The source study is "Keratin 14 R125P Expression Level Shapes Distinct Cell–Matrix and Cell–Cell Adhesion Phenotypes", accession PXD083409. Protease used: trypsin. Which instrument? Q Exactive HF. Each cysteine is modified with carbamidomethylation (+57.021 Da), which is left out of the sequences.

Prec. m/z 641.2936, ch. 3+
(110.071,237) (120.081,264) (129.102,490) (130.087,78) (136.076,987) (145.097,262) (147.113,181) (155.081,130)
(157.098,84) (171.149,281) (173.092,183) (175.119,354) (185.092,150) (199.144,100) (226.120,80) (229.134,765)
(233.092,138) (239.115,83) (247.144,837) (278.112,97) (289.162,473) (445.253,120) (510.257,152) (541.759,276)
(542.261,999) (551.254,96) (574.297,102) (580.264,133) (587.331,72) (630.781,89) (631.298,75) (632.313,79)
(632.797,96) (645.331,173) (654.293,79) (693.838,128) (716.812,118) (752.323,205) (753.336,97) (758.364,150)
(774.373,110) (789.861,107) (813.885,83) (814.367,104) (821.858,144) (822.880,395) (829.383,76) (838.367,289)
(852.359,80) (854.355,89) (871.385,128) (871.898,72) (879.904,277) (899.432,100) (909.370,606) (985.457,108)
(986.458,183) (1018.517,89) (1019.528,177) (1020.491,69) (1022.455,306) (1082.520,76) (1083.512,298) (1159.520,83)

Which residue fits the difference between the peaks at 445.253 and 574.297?
For a gap of 129.044, the match is glutamate (E), with residue mass 129.043.

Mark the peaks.
y1 +R: 175.119
y4 +AAQ: 445.253
y5 +E: 574.297
y6 +A: 645.331
y7 +E: 774.373
y12 2+: 693.838
y13 2+ +E: 758.364
y14 2+ +E: 822.880
y15 2+ +N: 879.904
b2 +YN: 278.112
y10-H2O: 1083.512
y10-H2O 2+: 542.261
y14-H2O 2+: 813.885
y14-NH3 2+: 814.367
y15-NH3 2+: 871.385
Y immonium: 136.076

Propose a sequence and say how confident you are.
YNEEERAQQEAEAAQR 0.99

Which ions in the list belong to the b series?
b2.

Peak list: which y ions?
y1, y4, y5, y6, y7, y12, y13, y14 and y15.